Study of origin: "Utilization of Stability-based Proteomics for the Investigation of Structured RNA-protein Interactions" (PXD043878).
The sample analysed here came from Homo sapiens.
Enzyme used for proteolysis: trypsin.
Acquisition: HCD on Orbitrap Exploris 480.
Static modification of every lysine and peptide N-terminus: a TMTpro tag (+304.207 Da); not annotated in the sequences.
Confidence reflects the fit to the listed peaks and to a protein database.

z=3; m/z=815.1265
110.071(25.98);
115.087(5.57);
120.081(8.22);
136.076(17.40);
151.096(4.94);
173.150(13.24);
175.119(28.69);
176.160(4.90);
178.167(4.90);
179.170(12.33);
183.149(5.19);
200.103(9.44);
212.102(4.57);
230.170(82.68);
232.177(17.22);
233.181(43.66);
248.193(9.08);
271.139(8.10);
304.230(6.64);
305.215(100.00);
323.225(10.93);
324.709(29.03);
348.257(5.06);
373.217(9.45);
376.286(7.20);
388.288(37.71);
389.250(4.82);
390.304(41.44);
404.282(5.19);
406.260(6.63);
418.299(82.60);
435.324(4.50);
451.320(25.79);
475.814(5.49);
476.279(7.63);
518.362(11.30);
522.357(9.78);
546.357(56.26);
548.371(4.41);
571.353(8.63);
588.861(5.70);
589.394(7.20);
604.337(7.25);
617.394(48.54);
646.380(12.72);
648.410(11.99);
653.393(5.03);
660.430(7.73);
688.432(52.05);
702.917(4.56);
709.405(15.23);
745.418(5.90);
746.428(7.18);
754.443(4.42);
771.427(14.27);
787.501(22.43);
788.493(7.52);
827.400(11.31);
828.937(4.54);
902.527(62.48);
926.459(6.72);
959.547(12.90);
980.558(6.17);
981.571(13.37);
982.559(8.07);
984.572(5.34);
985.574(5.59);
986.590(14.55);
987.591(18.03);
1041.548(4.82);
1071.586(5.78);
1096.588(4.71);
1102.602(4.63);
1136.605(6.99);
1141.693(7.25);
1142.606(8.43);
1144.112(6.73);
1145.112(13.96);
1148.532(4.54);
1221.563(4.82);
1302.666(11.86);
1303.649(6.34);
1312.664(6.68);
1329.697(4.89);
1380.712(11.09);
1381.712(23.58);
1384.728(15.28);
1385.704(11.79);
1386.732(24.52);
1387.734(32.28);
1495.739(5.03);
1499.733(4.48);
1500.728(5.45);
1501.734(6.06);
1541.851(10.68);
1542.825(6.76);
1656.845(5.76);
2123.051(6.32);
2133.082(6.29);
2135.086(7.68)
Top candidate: LQAAVDGPMDKKEE (0.99)
Modified residues: only the fixed ones
Chemical formula: C88[13C]21H182N20[15N]6O33S
Calculated monoisotopic mass: 2442.3610 Da
Share of listed intensity explained: 39%
Bonds covered: 9 of 13
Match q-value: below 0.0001
Source protein: B-cell receptor-associated protein 31 (BCAP31, P51572)
Location: 233-246
Order not shown by the fragments: P8-D10, K12-E14
Peak identities: 271.14 is internal-QAA, 305.22 is cleaved tag, 390.30 is a1, 418.30 is b1, 518.36 is a2, 546.36 is b2, 571.35 is y4 2+, 589.39 is a3, 617.39 is b3, 688.43 is b4, 709.41 is y3, 771.43 is y8 2+, 787.50 is b5, 828.94 is y9 2+, 902.53 is b6, 959.55 is b7, 1302.67 is b10, 1541.85 is y8